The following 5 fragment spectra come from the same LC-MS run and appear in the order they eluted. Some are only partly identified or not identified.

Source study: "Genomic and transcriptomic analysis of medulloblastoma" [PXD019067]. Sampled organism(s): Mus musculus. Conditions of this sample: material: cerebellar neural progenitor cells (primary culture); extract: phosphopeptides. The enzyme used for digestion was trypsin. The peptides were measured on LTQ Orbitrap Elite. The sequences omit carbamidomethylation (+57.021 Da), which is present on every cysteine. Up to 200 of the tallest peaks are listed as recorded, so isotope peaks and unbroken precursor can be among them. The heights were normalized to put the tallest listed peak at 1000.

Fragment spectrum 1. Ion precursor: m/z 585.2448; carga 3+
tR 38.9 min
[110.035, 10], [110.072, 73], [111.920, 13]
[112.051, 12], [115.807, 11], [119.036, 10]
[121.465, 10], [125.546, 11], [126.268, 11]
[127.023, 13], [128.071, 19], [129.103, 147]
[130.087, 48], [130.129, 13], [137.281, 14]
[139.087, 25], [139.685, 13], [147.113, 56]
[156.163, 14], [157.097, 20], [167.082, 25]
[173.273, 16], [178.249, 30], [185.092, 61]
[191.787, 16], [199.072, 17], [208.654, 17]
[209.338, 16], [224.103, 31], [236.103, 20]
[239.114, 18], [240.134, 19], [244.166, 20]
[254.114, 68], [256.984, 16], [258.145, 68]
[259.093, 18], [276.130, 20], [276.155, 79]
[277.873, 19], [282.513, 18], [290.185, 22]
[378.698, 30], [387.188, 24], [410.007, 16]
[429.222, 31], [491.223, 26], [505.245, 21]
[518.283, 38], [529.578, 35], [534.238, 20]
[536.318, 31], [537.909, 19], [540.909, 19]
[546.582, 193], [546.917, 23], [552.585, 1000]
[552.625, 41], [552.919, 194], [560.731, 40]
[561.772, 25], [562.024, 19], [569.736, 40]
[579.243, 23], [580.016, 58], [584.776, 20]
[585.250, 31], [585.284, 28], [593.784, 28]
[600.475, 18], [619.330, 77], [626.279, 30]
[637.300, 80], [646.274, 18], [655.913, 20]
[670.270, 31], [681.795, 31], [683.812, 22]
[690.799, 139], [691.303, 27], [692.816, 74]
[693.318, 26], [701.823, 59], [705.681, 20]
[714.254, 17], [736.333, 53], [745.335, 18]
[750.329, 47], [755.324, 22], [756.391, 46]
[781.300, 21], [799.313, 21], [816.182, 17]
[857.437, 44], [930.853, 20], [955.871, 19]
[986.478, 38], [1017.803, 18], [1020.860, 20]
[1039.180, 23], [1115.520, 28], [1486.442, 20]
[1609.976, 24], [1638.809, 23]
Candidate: SPS(+79.97)ESAEETHTLEEK (confidence 0.70) or S(+79.97)PSESAEETHTLEEK (confidence 0.30)
Localization is not certain.
Protein: Ran-binding protein 3 (Ranbp3, Q9CT10)
Ion assignments (best match):
147.11 y(1)
276.16 y(2)
518.28 y(4)
619.33 y(5)
756.39 y(6)
378.70 y(6)^2
857.44 y(7)
429.22 y(7)^2
986.48 y(8)
1115.52 y(9)
593.78 y(10)^2
637.30 y(11)^2
701.82 y(12)^2
185.09 b(2)
129.10 y(1)-18
130.09 y(1)-17
258.15 y(2)-18
387.19 y(3)-18
692.82 y(12)-18^2
736.33 y(13)-98^2
167.08 b(2)-18
254.11 b(3)-98
670.27 b(7)-98
799.31 b(8)-98
569.74 b(11)-98^2
626.28 b(12)-98^2
690.80 b(13)-98^2
755.32 b(14)-98^2
157.10 a(2)
552.59 precursor-98^3
579.24 precursor-18^3
239.11 internal TH
259.09 internal EE
110.07 imm(H)
552.92 precursor-98^3 M+1
691.30 b(13)-98^2 M+1
693.32 y(12)-18^2 M+1

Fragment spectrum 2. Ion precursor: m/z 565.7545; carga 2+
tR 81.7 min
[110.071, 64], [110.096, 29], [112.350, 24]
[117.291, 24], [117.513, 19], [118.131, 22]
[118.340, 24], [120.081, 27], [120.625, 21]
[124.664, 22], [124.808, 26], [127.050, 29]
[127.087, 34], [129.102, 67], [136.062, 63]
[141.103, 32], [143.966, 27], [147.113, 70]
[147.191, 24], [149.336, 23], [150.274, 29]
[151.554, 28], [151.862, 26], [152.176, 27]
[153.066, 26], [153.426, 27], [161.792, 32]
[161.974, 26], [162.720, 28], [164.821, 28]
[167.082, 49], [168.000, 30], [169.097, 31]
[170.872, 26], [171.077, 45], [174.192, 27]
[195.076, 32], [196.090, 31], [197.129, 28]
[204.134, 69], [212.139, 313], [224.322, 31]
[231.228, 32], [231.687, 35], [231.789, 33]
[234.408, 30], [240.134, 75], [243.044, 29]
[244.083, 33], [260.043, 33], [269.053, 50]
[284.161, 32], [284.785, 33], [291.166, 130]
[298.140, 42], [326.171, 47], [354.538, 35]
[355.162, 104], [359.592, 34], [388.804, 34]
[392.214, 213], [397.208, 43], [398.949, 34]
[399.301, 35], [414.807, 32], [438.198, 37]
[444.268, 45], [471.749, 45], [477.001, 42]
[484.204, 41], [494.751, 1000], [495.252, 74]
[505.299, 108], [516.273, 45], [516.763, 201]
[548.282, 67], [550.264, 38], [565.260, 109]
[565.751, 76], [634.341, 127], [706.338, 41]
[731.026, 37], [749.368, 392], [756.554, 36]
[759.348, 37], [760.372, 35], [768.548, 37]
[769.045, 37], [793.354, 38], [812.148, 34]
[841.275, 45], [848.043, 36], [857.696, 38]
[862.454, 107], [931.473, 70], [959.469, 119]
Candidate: TS(+79.97)LDEITSGK (confidence 0.75) or T(+79.97)SLDEITSGK (confidence 0.20)
Localization is not certain.
Protein: Centrosomal protein of 55 kDa (Cep55, Q8BT07)
Ion assignments (best match):
147.11 y(1)
204.13 y(2)
291.17 y(3)
392.21 y(4)
505.30 y(5)
634.34 y(6)
749.37 y(7)
862.45 y(8)
269.05 b(2)
129.10 y(1)-18
931.47 y(9)-98
171.08 b(2)-98
284.16 b(3)-98
516.76 precursor-98^2
565.75 precursor^2

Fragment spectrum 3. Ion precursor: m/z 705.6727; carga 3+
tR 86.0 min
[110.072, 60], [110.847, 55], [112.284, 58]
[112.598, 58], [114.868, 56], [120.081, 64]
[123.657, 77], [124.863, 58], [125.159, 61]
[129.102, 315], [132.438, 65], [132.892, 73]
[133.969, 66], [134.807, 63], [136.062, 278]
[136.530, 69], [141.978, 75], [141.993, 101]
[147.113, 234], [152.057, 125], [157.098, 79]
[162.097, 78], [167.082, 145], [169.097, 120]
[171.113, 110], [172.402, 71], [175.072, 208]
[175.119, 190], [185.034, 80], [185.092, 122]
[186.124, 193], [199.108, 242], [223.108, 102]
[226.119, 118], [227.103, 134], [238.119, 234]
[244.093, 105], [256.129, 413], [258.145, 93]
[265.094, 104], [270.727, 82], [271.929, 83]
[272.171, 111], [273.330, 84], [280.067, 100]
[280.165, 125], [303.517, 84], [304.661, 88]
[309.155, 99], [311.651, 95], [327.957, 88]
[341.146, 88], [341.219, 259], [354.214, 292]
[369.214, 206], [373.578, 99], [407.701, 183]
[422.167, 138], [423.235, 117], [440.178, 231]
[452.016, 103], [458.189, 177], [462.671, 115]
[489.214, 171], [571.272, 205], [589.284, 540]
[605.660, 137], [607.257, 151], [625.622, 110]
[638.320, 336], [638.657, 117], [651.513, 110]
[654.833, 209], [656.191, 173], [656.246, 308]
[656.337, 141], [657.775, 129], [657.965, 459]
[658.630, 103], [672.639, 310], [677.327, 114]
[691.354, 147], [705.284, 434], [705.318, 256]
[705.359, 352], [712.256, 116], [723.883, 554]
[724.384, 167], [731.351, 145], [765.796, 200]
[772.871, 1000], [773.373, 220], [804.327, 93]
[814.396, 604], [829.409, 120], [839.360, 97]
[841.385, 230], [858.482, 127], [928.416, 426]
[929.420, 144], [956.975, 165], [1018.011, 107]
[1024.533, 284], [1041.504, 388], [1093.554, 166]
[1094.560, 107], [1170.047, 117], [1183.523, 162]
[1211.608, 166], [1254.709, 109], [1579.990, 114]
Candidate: DSPSAIPAGKS(+79.97)PLPQPSEEK (confidence 0.90)
Modified residues: phosphorylation on S11 | Calculated mass: 2113.9933 Da | Precursor error: +1.4 ppm | Matched intensity: 38% | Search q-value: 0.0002 | Protein: Chromatin assembly factor 1 subunit B (Chaf1b, Q9D0N7)
Ion assignments:
147.11 y(1)
589.28 y(5)
814.40 y(7)
407.70 y(7)^2
1024.53 y(9)
772.87 y(14)^2
829.41 y(15)^2
956.98 y(18)^2
638.32 y(18)^3
458.19 b(5)
571.27 b(6)
129.10 y(1)-18
258.15 y(2)-18
1093.55 y(10)-98
723.88 y(14)-98^2
440.18 b(5)-18
175.07 a(2)
226.12 internal PAG
238.12 internal PSA-18
256.13 internal PSA
354.21 internal PAGK
369.21 internal PSAI
638.66 y(18)^3 M+1
724.38 y(14)-98^2 M+1
773.37 y(14)^2 M+1
1094.56 y(10)-98 M+1

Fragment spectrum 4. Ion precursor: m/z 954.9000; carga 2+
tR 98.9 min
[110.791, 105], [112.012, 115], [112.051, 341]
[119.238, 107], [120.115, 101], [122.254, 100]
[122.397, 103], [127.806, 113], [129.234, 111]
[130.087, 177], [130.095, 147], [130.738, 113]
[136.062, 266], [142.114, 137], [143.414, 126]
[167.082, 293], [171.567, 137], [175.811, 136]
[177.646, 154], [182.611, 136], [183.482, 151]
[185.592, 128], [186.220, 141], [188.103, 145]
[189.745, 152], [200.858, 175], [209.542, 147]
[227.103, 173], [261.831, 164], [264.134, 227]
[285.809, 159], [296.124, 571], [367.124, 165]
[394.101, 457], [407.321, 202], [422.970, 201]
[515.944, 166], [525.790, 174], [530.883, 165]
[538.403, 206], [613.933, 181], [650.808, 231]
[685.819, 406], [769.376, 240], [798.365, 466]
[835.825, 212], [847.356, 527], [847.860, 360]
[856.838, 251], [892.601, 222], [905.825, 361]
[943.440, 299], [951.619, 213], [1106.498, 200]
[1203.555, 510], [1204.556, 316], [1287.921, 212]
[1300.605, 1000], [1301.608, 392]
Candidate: NTPES(+79.97)PPYSSGSYDSIK (confidence 0.90)
Modified residues: phosphorylation on S5 | Calculated mass: 1907.7826 Da | Precursor error: +1.5 ppm | Matched intensity: 43% | Protein: Nucleolar protein 4-like (Nol4l, Q6DIB4)
Ion assignments:
769.38 y(7)
943.44 y(9)
1106.50 y(10)
1203.56 y(11)
1300.61 y(12)
650.81 y(12)^2
847.36 y(15)^2
130.09 y(1)-17
798.37 y(15)-98^2
296.12 b(3)-17
188.10 a(2)
394.10 internal PES(+79.97)
847.86 y(15)^2 M+1
1204.56 y(11) M+1
1301.61 y(12) M+1

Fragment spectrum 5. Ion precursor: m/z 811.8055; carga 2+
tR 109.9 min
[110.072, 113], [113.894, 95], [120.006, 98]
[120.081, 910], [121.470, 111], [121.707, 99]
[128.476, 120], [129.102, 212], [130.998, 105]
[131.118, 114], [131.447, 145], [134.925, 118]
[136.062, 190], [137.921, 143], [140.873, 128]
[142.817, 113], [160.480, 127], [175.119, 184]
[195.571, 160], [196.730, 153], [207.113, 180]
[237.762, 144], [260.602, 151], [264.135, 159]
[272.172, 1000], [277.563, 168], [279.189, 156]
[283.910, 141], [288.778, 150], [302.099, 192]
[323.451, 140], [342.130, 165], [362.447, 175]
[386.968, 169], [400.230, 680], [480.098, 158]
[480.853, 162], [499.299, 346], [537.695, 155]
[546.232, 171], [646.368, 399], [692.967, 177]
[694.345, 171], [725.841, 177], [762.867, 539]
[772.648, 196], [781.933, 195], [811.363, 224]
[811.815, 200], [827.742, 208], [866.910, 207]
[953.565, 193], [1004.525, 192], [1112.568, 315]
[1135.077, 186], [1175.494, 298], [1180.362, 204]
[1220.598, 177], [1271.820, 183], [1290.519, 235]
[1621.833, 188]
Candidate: FSDDS(+79.97)DDDFVQPR (confidence 0.98)
Modified residues: phosphorylation on S5 | Calculated mass: 1621.5934 Da | Precursor error: +1.9 ppm | Matched intensity: 32% | Protein: Transcription intermediary factor 1-alpha (Trim24, Q64127)
Ion assignments:
175.12 y(1)
272.17 y(2)
400.23 y(3)
499.30 y(4)
646.37 y(5)
1175.49 y(10)-98
1290.52 y(11)-98
207.11 a(2)
120.08 imm(F)